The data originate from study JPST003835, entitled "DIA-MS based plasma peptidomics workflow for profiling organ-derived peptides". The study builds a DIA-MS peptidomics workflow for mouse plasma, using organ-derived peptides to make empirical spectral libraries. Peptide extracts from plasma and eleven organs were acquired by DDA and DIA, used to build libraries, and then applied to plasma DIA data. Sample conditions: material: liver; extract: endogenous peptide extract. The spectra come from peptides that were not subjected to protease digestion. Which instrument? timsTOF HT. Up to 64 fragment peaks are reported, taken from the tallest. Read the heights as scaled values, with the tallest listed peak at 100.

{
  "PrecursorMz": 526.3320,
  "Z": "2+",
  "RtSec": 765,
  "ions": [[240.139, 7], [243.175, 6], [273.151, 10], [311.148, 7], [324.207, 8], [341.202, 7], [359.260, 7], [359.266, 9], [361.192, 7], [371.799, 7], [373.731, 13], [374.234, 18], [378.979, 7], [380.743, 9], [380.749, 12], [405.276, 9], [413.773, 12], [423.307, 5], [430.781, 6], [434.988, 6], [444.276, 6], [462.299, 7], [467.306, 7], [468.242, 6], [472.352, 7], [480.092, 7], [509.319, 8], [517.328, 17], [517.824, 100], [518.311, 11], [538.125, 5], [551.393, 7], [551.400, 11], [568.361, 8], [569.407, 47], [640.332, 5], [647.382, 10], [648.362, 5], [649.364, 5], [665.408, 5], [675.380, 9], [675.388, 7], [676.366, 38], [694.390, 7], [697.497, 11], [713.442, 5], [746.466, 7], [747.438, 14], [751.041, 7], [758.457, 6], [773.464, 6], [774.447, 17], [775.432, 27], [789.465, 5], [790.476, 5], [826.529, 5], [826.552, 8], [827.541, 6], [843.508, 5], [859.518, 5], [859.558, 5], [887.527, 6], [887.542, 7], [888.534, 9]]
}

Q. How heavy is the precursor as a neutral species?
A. The expression (m/z − 1.00728) × 2 evaluates to 1050.649 Da.

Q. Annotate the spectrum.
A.
* 359.266 = y3 +VLK
* 472.352 = y4 +I
* 569.407 = y5 +P
* 697.497 = y6 +K
* 826.529 = y7 +E
* 413.773 = y7++
* 462.299 = y8++ +P
* 243.175 = y2-NH3
* 675.380 = b6-H2O
* 676.366 = b6-NH3
* 774.447 = b7-H2O
* 775.432 = b7-NH3
* 887.542 = b8-H2O
* 888.534 = b8-NH3
* 444.276 = b8-H2O++
* 517.328 = prec-H2O++
* 517.824 = prec-NH3++

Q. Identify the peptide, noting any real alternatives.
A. QPEKPIVLK, near certain

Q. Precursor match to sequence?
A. The deviation from the calculated m/z of 526.3291 is +5.4 ppm.

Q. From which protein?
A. Cytochrome P450 3A11 (Cyp3a11, Q64459), residues 485 to 493 (shared; other genes: 2).

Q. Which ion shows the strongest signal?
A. m/z 517.824 represents prec-NH3++, namely the whole peptide after loss of ammonia.

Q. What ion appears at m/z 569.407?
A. m/z 569.407 = y5; the last 5 residues (PIVLK), charge 1+.